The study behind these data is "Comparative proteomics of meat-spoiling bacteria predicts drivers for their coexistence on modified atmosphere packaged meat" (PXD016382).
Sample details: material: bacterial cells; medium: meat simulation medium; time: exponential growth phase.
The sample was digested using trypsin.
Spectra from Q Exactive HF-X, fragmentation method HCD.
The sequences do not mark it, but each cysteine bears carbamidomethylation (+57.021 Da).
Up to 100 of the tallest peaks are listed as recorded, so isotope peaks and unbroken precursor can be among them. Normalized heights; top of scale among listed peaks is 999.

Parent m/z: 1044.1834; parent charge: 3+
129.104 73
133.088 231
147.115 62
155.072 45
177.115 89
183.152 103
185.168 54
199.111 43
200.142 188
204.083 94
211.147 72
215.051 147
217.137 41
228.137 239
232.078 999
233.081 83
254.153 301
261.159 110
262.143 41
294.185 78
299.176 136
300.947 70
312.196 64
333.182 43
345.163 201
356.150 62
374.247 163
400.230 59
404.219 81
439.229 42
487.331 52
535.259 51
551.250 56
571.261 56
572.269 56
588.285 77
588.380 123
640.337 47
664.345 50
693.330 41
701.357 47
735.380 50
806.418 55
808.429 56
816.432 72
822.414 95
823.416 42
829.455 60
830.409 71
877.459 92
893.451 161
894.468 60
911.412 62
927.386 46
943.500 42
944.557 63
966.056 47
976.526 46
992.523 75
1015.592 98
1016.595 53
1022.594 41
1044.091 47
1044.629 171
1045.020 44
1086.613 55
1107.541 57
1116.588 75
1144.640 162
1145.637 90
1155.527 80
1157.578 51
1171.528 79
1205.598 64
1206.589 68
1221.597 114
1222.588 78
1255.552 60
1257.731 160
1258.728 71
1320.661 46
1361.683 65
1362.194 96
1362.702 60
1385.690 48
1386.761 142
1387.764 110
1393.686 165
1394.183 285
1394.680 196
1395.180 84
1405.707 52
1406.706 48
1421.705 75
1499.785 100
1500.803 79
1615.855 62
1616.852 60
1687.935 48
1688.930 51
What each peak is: 147.115 is y1 +K; 262.143 is y2 +D; 333.182 is y3 +A; 404.219 is y4 +A; 664.345 is y6 +IM[Oxidation]; 735.380 is y7 +A; 822.414 is y8 +S; 893.451 is y9 +A; 992.523 is y10 +V; 1107.541 is y11 +D; 1221.597 is y12 +N; 1320.661 is y13 +V; 1421.705 is y14 +T; 816.432 is y16(2+) +PI; 1393.686 is y26(2+); 232.078 is b2 +AC; 345.163 is b3 +I; 571.261 is b5 +PE; 1255.552 is b11; 129.104 is y1-H2O; 829.455 is y9-CH4SO; 1361.683 is y26-CH4SO(2+); 204.083 is a2; 294.185 is int PIT-H2O; 312.196 is int PIT; 356.150 is int PEE; 640.337 is int PITVND; 693.330 is int PEESIH; 233.081 is b2 iso1; 823.416 is y8 iso1; 1362.194 is y26-CH4SO(2+) iso1; 1362.702 is y26-CH4SO(2+) iso2; 1394.183 is y26(2+) iso1; 1394.680 is y26(2+) iso2; 1395.180 is y26(2+) iso3
Plausible peptides:
  ACIPEESIHSMPFPITVNDVASAIM[Oxidation]AADK - 0.99
Elemental formula: C135H216N34O45S3
Calculated mass: 3129.4821 Da
Precursor mass error: +14.8 ppm
Backbone bonds with an ion: 18 of 28
Protein match: Glycerol dehydrogenase (gldA, A0A2R8A444)
Species: Carnobacterium divergens
Residues whose order the peaks leave open: A1-C2, P4-E5, E6-M11, P12-F13, P14-I15, I24-M25
Apparently also in the isolation window: NIATGMLEIEANEITILNK (2+, m/z 1044.07): 228.137 is b2; 261.159 is y2; 299.176 is b3; 374.247 is y3; 487.331 is y4; 588.285 is b6; 588.380 is y5; 943.500 is b9; 944.557 is y8; 1015.592 is y9; 1144.640 is y10; 1386.761 is y12